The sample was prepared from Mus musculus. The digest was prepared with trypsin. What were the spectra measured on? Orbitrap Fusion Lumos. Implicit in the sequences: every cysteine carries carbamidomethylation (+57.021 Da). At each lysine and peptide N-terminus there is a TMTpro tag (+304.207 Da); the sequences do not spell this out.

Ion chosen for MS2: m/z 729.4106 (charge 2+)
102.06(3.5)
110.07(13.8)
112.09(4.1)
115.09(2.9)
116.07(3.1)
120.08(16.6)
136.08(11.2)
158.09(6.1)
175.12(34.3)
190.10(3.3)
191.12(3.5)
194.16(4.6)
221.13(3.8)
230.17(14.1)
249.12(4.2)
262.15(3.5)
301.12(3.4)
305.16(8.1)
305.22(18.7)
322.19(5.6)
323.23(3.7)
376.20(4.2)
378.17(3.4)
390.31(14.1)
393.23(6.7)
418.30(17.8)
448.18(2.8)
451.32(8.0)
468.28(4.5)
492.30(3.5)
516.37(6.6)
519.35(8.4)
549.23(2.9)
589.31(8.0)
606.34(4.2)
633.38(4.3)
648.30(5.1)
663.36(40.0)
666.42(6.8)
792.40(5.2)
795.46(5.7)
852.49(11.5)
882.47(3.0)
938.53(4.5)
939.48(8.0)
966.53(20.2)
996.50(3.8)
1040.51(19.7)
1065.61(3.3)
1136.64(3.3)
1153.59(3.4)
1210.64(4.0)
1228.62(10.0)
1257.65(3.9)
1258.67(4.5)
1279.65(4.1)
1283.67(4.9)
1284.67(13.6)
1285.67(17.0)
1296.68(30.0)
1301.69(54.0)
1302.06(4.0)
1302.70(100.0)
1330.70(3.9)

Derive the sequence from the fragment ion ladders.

For the precursor at m/z 729.4106 in charge state 2+, the neutral mass is 1456.807 Da.

y ions, from the C-terminus, starting at water plus a proton (19.018):
y1 175.12: +156.10 = R
y2 322.19: +147.07 = F
y3 393.23: +71.04 = A
y4 492.30: +99.07 = V
y5 606.34: +114.04 = N
y6 663.36: +57.02 = G
y7 792.40: +129.04 = E
y8 939.48: +147.08 = F
y9 1040.51: +101.03 = T
Subtract the last y ion from the whole peptide (MH+): 417.30 = L/I with the terminal +304.21

b series, read from the N-terminus, starting from a proton (1.007):
b1 418.30: +417.29 = L/I with the terminal +304.21
b2 519.35: +101.05 = T
b3 666.42: +147.07 = F
b4 795.46: +129.04 = E
b5 852.49: +57.03 = G
b6 966.53: +114.04 = N
b7 1065.61: +99.08 = V
b8 1136.64: +71.03 = A
End of the b ladder to MH+ - H2O: 303.16 = possibly F + R (order not shown)

The peptide in the match is ITFEGNVAFR, at 1456.800 Da by calculation. Telling L from I takes more than these masses.

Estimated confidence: secure
Peak identities:
- y1 +R, 175.12
- y2 +F, 322.19
- y3 +A, 393.23
- y4 +V, 492.30
- y5 +N, 606.34
- y6 +G, 663.36
- y7 +E, 792.40
- y8 +F, 939.48
- y9 +T, 1040.51
- b1 +I, 418.30
- b2 +T, 519.35
- b3 +F, 666.42
- b4 +E, 795.46
- b5 +G, 852.49
- b6 +N, 966.53
- b7 +V, 1065.61
- b8 +A, 1136.64
- y1-NH3, 158.09
- y2-NH3, 305.16
- y3-NH3, 376.20
- y5-NH3, 589.31
- a1, 390.31
- a6, 938.53
- internal EGN, 301.12
- internal TFE, 378.17
- internal FEGN, 448.18
- immonium E, 102.06
- immonium R-NH3, 112.09
- immonium F, 120.08
- intact tag, 305.22